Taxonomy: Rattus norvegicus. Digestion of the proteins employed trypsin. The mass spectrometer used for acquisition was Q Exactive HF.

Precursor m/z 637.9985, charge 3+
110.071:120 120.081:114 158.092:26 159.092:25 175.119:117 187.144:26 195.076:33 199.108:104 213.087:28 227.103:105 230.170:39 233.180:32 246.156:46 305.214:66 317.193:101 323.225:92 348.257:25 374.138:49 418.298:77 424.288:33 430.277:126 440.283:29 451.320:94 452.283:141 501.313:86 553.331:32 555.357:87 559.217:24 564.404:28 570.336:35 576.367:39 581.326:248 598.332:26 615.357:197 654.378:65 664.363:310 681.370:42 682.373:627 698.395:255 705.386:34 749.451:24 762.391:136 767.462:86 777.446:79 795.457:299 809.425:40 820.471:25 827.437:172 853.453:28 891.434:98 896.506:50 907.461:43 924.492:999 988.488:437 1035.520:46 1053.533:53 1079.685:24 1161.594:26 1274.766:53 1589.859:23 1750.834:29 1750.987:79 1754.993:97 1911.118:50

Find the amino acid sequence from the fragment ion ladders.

Since the precursor at m/z 637.9985 has charge 3+, its neutral mass is 1910.974 Da.

Starting from water plus a proton (19.018), the y series reads from the C-terminus:
y1 175.119: +156.101 = R
y2 246.156: +71.037 = A
y3 317.193: +71.037 = A
y4 430.277: +113.084 = L/I
y5 501.313: +71.036 = A
y6 615.357: +114.044 = N
y7 762.391: +147.034 = M(+15.99)
y8 891.434: +129.043 = E
y9 988.488: +97.054 = P
Last y ion to whole peptide (MH+): 923.49 = a stretch of undetermined residues

b series read N-terminus first; origin at a proton (1.007):
b1 452.283: +451.276 = F with the terminal +304.21
b2 581.326: +129.043 = E
b3 682.373: +101.047 = T
b4 795.457: +113.084 = L/I
b5 924.492: +129.035 = E

The peptide that matches is [+304.2071]-FETLEPEM[+15.9949]NALAAR, with a calculated mass of 1910.973 Da. The steps do not tell L from I, so the letters chosen there are not shown by the ladders.

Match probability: 99%
Peak assignments: 175.119 y(1); 246.156 y(2); 317.193 y(3); 430.277 y(4); 501.313 y(5); 615.357 y(6); 762.391 y(7); 891.434 y(8); 988.488 y(9); 452.283 b(1); 581.326 b(2); 682.373 b(3); 795.457 b(4); 924.492 b(5); 158.092 y(1)-NH3; 598.332 y(6)-NH3; 698.395 y(7)-CH4SO; 827.437 y(8)-CH4SO; 1053.533 y(10)-CH4SO; 664.363 b(3)-H2O; 777.446 b(4)-H2O; 424.288 a(1); 553.331 a(2); 654.378 a(3); 767.462 a(4); 896.506 a(5); 199.108 internal-EP-CO; 227.103 internal-EP; 374.138 internal-PEM[+15.9949]; 559.217 internal-PEM[+15.9949]NA; 120.081 imm(F); 305.214 tag ion